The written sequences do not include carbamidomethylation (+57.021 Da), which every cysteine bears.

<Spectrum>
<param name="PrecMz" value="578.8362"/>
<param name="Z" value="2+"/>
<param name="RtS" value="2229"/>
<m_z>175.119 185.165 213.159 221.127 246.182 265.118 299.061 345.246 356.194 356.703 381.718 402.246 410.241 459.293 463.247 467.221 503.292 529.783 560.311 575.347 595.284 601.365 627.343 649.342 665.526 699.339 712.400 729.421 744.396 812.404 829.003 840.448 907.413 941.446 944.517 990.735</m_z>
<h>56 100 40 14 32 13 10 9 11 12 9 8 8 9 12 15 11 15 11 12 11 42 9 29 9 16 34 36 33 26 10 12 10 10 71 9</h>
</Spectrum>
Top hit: VLSQQAANVVK
Estimated confidence: very high
PTMs: none; Share of listed intensity explained: 55%; Cleavages seen: 7 of 10; Protein: Adenylosuccinate lyase (LOC106600892, A0A1S3R6Y8); Protein positions: 399-409; Taxon: Salmo salar; Observed mass: 1155.658 Da
Assignments:
- a2, 185.17
- b2, 213.16
- y2, 246.18
- y3, 345.25
- int. AANV, 356.19
- y7-NH3 2+, 356.70
- b4-H2O, 410.24
- y4, 459.29
- y6, 601.37
- b6, 627.34
- y7-NH3, 712.40
- y7, 729.42
- y8-NH3, 840.45
- y9, 944.52

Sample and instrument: Origin (species): Salmo salar. Sample conditions: material: blood plasma. Protease used: trypsin. Which instrument? Q Exactive.